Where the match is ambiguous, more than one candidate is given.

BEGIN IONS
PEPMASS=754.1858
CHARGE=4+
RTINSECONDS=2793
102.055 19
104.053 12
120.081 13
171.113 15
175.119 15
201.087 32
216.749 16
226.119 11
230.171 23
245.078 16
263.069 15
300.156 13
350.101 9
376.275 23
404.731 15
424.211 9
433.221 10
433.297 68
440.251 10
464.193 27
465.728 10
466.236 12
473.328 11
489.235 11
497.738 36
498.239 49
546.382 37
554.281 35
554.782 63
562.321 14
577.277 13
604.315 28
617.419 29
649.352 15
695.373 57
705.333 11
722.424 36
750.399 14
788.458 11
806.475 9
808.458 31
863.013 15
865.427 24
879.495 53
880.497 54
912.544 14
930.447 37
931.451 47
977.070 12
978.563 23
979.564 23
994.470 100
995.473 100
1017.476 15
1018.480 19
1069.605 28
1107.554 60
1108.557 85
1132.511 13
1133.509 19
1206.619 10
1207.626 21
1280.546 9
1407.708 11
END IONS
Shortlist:
1. [TMT6plex]-VLSVC[Carbamidomethyl]PSNK[TMT6plex]PAIVEAGGMQALGK[TMT6plex] [99%]
Mods: a TMT 6/10/11-plex tag on the N-terminus, carbamidomethylation on C5, a TMT 6/10/11-plex tag on K9 and a TMT 6/10/11-plex tag on K23
Formula: C124[13C]12H232N31[15N]3O37S2
Theoretical neutral mass: 3012.7073 Da
Explained intensity: 20%
Cleavages seen: 11 of 22
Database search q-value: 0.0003
Protein's organism: Rattus norvegicus
Precursor neutral mass: 3012.714 Da
What each peak is:
imm E	102.055
imm M	104.053
cleaved tag	230.171
y(1)	376.275
y(2)	433.297
y(3)	546.382
y(4)	617.419
b(9)^2	722.424
b(5)	788.458
b(11)^2	806.475
b(12)^2	863.013
b(13)^2	912.544
b(14)^2	977.070
b(17)^2	1069.605

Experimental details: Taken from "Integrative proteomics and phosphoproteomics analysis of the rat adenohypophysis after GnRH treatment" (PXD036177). Species sampled: Rattus norvegicus. Conditions of this sample: material: adenohypophysis; multiplexed conditions: negative control and GnRH (gonadorelin) treated. Cleaved with trypsin. The instrument was Q Exactive HF, and the fragmentation method was HCD.